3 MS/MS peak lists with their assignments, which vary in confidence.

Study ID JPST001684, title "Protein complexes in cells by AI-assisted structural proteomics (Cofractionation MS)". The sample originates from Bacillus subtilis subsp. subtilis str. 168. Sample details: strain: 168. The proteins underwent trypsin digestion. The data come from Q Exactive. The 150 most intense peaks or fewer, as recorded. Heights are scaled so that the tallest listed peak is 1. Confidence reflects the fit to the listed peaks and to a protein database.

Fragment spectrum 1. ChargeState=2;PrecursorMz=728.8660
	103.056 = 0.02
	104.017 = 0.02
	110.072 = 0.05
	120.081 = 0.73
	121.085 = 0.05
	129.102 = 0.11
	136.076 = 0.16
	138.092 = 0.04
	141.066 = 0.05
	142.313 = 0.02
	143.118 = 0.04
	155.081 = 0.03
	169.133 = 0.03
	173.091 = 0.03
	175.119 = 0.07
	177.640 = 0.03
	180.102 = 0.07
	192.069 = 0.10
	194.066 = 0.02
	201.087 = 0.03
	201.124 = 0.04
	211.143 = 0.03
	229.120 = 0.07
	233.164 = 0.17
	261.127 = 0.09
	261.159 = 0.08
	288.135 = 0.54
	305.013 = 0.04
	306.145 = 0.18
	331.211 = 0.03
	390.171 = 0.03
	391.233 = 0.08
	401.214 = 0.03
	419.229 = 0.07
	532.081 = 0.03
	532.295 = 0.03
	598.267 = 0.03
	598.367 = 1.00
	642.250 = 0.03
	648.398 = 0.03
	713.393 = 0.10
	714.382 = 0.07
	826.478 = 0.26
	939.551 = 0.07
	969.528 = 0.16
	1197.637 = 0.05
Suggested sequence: no reliable match
Precursor neutral mass: 1455.717 Da

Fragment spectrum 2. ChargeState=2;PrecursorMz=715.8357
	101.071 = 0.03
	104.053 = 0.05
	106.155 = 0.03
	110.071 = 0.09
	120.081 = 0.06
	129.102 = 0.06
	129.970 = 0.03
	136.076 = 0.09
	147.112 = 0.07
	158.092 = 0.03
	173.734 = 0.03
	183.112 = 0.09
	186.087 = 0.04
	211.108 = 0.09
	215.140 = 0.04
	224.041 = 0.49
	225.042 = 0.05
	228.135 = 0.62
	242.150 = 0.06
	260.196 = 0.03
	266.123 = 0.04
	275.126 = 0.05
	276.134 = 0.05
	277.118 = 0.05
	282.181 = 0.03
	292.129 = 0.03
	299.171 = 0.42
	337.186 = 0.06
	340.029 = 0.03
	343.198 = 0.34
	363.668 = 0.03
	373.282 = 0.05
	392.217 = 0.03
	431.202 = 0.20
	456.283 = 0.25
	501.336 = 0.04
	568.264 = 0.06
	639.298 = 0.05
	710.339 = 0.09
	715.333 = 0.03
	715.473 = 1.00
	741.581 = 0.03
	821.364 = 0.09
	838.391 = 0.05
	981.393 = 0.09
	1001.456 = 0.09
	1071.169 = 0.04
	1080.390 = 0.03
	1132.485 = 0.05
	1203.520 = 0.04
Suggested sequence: VQAMM[Oxidation]KEYTEGK [0.75]; or other [0.25]
Precursor neutral mass: 1429.657 Da
Explained peaks: 101.071 [Imm-Q], 104.053 [Imm-M], 129.102 [y(1)-H2O], 136.076 [Imm-Y], 147.112 [y(1)], 211.108 [b(2)-NH3], 228.135 [b(2)], 299.171 [b(3)], 363.668 [y(6)(2+)], 1001.456 [y(8)], 1132.485 [y(9)], 1203.520 [y(10)]

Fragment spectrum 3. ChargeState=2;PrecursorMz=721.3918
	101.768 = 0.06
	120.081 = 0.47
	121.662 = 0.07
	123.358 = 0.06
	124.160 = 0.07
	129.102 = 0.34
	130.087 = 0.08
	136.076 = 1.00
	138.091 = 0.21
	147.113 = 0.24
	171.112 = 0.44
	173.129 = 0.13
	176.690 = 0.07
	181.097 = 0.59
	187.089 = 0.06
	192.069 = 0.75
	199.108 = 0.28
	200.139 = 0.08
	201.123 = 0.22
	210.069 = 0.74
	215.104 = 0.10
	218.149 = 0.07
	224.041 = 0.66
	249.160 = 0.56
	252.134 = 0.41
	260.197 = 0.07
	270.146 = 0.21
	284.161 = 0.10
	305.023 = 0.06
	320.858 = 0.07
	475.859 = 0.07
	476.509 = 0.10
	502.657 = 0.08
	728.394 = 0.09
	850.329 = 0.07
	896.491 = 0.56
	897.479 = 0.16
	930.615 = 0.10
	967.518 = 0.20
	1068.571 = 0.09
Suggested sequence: LYPTAPAFSLYAK [0.90]
Protein match: Bifunctional cytochrome P450/NADPH--P450 reductase 2 (cypB, O08336)
Location: 327-339
Precursor neutral mass: 1440.769 Da
Order not fixed by the main ion series: L1-P3, P6-A7, F8-Y11
Explained peaks: 120.081 [Imm-F], 129.102 [y(1)-H2O], 130.087 [y(1)-NH3], 136.076 [Imm-Y], 147.113 [y(1)], 200.139 [y(2)-H2O], 201.123 [y(2)-NH3], 218.149 [y(2)], 249.160 [a(2)], 252.134 [int PTA-H2O], 270.146 [int PTA], 728.394 [y(6)], 896.491 [y(8)], 967.518 [y(9)], 1068.571 [y(10)]